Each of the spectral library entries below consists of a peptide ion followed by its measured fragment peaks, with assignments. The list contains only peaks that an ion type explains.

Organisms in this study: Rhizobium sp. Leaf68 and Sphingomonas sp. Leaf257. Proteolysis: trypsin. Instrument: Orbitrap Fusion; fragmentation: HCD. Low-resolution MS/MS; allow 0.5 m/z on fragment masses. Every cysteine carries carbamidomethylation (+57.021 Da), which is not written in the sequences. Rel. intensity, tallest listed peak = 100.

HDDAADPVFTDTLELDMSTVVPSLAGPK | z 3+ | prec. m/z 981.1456
- 120.11;9.8% immonium F
- 243.14;4.7% y5²⁺
- 253.03;6.2% b2
- 284.18;10.2% y3-NH3
- 301.21;21.4% y3
- 372.23;8.7% y4
- 439.20;7.9% b4
- 510.24;8.7% b5
- 572.29;6.9% y6
- 625.27;50.0% b6
- 626.36;18.1% b6+i
- 643.45;20.2% b12²⁺
- 669.42;100.0% y7
- 670.42;28.7% y7+i
- 690.95;27.4% b13-H2O²⁺
- 764.53;14.5% b14²⁺
- 768.44;68.6% y8
- 769.39;25.0% y8+i
- 821.28;41.7% b8 or b15²⁺
- 867.58;34.2% y9
- 868.62;11.4% y9+i
- 878.68;12.1% b16²⁺
- 935.23;11.4% b17-H2O²⁺
- 968.47;38.8% b9
- 969.43;20.0% b9+i
- 1055.71;14.1% y11
Match confidence: firm

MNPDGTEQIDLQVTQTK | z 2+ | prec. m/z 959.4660
- 129.03;6.5% y1-H2O
- 229.16;9.8% b2-NH3
- 246.12;28.4% b2
- 248.12;17.8% y2
- 326.15;4.5% b3-NH3
- 358.22;4.2% y3-H2O
- 376.24;10.4% y3
- 477.29;32.5% y4
- 498.26;4.5% b5-NH3
- 558.25;3.7% y5-H2O
- 576.35;16.8% y5
- 577.31;4.3% y5+i
- 598.18;3.8% b6-H2O
- 704.42;12.9% y6
- 817.48;22.0% y7
- 818.58;9.8% y7+i
- 828.12;33.4% y15-H2O²⁺
- 837.15;100.0% y15²⁺
- 856.40;10.8% b8-NH3
- 857.59;4.5% b8-NH3+i
- 873.43;3.9% b8
- 915.44;5.2% y8-NH3
- 932.46;35.7% y8
- 933.49;14.1% y8+i
- 969.47;4.0% b9-NH3
- 1045.61;17.0% y9
- 1046.69;5.4% y9+i
Match confidence: firm